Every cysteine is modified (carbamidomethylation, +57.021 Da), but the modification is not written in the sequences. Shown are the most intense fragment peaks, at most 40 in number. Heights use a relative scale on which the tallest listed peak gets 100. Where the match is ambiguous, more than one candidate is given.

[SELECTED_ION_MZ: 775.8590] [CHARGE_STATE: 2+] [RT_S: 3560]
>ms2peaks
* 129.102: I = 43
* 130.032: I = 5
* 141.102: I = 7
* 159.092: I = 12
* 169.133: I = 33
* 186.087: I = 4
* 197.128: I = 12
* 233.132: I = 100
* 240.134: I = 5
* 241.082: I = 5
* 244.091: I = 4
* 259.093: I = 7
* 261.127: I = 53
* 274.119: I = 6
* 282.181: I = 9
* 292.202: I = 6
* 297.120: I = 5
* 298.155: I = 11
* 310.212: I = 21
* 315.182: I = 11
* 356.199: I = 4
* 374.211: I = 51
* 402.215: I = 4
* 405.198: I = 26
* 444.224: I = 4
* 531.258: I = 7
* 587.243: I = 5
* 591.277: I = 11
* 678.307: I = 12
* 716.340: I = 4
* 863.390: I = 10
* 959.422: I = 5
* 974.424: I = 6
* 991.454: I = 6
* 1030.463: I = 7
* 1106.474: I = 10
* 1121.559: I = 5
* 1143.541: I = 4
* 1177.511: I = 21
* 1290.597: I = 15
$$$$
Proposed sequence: M(ox)LLADQGQSWKEE 99%
Modified residues: oxidation on M1
Elemental formula: C66H103N17O24S
Bonds covered: 8 of 12
Source protein: Glutathione S-transferase P (GSTP1, P09211)
Residues: 20-32
Neutral mass: 1549.703 Da
Order not fixed by the main ion series: M1-L2, G7-Q8, K11-E13
Fragment annotation:
- 405.198: y3
- 591.277: y4
- 678.307: y5
- 863.390: y7
- 991.454: y8
- 1106.474: y9
- 1177.511: y10
- 1290.597: y11
- 261.127: b2
- 374.211: b3
- 259.093: y2-H2O
- 974.424: y8-NH3
- 197.128: b2-CH4SO
- 310.212: b3-CH4SO
- 356.199: b3-H2O
- 233.132: a2
- 186.087: internal QG
- 244.091: internal DQ
- 274.119: internal SW
- 315.182: internal WK
- 402.215: internal SWK
- 444.224: internal WKE
- 531.258: internal SWKE
- 159.092: immonium W

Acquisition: Sample origin: Homo sapiens. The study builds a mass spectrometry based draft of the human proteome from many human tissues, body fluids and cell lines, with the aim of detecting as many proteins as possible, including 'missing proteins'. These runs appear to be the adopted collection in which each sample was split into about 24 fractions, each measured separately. Ions fragmented via HCD.